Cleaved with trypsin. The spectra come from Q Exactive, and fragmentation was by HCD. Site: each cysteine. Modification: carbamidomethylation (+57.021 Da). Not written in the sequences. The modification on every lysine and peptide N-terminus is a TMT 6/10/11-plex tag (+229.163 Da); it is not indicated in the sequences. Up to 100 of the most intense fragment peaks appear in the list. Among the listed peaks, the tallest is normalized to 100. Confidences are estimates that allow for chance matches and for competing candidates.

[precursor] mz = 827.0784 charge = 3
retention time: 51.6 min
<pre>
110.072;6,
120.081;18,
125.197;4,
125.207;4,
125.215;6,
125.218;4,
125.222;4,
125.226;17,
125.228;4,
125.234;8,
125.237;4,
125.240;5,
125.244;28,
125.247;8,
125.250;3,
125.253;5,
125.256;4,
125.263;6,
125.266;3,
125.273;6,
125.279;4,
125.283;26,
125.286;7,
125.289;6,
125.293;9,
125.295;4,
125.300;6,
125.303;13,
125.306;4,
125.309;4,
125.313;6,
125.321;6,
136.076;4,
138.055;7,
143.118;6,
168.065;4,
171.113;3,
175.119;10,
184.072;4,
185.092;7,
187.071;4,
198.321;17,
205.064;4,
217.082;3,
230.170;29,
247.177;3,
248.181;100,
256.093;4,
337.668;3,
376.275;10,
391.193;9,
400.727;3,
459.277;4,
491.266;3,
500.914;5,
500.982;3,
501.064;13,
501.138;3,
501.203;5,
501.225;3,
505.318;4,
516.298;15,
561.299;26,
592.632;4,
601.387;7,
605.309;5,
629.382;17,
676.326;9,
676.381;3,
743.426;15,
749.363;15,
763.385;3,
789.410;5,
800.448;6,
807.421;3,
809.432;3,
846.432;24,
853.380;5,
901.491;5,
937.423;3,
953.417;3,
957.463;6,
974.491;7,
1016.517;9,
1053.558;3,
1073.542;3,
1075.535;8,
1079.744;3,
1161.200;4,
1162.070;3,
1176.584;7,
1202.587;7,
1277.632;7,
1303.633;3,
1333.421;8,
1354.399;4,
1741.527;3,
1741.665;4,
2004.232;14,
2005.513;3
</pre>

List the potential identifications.
GTAGLNGTDGETTTQGLDGLSER
Posterior probability: 99%

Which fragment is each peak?
175.12: y(1), 230.17: cleaved tag, 391.19: y(3), 459.28: b(3), 516.30: b(4), 561.30: y(5), 601.39: a(5), 629.38: b(5), 676.33: y(6), 743.43: b(6), 789.41: y(7), 800.45: b(7), 846.43: y(8), 901.49: b(8), 957.46: y(9)-NH3, 974.49: y(9), 1016.52: b(9), 1073.54: b(10), 1075.54: y(10), 1176.58: y(11), 1202.59: b(11), 1277.63: y(12), 1303.63: b(12)

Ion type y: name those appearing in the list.
y1, y3, y5, y6, y7, y8, y9, y10, y11 and y12.

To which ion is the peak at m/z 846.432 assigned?
m/z 846.432 is assigned as y(8), that is, the last 8 residues (GLDGLSER), charge 1+.

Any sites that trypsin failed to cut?
No.